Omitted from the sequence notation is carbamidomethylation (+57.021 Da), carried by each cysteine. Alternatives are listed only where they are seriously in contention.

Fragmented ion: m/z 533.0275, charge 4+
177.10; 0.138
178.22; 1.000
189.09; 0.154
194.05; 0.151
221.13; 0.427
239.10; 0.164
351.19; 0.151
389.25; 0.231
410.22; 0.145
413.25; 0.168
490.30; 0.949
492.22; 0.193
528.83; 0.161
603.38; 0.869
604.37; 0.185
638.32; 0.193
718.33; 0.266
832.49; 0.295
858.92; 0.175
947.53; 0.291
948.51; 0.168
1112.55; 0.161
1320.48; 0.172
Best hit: FTK[+114.0429]LNESTFDTQITK[+114.0429]K
Assignment confidence: speculative
Assignments:
189.09: internal ST
221.13: a2
389.25: y2
490.30: y3
603.38: y4
832.49: y6

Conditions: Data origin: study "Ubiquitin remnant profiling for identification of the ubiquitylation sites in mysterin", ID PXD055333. Organism of origin: Homo sapiens. Sample conditions: strain: HEK293T; material: cells; extract: K-ε-GG ubiquitin remnant peptide enrichment. The digestion used trypsin. Acquisition: HCD on Orbitrap Fusion Lumos.